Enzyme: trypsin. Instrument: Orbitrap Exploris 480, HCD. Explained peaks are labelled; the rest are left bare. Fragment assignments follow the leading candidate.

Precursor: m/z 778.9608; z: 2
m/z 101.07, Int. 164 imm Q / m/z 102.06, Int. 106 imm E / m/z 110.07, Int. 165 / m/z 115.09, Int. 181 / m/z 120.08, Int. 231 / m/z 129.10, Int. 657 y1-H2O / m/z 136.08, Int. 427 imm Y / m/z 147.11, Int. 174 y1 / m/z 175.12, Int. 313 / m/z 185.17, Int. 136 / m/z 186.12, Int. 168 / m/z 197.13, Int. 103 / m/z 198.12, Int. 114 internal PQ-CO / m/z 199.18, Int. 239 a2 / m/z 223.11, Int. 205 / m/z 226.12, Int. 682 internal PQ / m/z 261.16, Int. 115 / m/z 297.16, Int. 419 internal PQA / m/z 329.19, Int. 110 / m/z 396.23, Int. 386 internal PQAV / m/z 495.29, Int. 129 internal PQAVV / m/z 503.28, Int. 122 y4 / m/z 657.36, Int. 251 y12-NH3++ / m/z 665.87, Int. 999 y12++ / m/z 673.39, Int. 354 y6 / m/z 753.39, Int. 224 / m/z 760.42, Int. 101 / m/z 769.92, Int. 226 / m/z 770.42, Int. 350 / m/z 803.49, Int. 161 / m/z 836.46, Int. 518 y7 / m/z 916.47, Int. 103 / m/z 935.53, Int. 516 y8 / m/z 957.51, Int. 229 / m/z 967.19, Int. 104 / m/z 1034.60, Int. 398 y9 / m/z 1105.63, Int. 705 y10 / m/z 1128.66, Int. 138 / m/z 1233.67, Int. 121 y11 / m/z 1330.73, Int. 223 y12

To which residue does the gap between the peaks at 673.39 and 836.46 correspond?
The two peaks differ by 163.07; this matches tyrosine (Y), residue mass 163.06.

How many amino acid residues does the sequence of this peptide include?
Peptide length = 14 residues.

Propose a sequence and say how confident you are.
LLPQAVVYGIEVQK, high, 99%

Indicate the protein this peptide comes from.
Acetyltransferase (SAMN02745219_01243, A0A1M6ELP2, Desulfofundulus thermosubterraneus), residues 539 to 552.

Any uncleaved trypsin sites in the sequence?
Missed sites: 0.

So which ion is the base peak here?
Ion: y12++. m/z: 665.87. Corresponds to the last 12 residues (PQAVVYGIEVQK), charge 2+.

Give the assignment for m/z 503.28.
The signal at m/z 503.28 corresponds to y4, namely the last 4 residues (EVQK), charge 1+.